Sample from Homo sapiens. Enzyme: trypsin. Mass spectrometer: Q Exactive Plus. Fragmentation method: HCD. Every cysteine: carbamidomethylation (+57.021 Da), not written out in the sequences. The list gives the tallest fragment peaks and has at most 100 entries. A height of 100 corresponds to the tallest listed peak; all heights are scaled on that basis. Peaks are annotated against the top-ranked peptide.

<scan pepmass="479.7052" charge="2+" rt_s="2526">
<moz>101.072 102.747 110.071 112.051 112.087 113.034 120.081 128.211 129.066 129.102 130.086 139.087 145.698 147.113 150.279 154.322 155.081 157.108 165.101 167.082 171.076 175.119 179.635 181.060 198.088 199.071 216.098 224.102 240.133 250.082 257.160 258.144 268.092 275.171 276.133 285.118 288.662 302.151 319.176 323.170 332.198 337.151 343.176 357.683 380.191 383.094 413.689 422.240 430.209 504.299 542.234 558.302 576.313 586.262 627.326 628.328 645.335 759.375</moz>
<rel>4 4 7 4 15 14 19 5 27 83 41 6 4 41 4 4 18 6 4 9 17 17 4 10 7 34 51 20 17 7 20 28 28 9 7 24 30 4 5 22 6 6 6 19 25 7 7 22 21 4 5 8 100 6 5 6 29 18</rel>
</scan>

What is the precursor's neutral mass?
957.396 Da, found by subtracting 1.00728 from the m/z and multiplying the difference by 2.

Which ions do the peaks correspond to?
y1 +K 147.113, y2 +Q 275.171, y3 +F 422.240, y4²⁺ +G 240.133, y5 +P 576.313, y5²⁺ 288.662, b2 +TN 216.098, b3 +S(ph) 383.094, y1-H2O 129.102, y1-NH3 130.086, y2-H2O 257.160, y2-NH3 258.144, y6-H3PO4 645.335, y6-H3PO4²⁺ 323.170, y7-H3PO4 759.375, y7-H3PO4²⁺ 380.191, b2-H2O 198.088, b2-NH3 199.071, b3-H3PO4 285.118, b6-H3PO4 586.262, int PG 155.081, int FQ 276.133, int PGF 302.151, int PGFQ 430.209, imm. Q 101.072, imm. F 120.081

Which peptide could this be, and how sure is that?
#1 TNS(ph)PGFQK	99%

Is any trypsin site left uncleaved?
There are none.

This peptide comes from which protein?
RNA-binding protein 26 (RBM26, Q5T8P6), residues 516 to 523.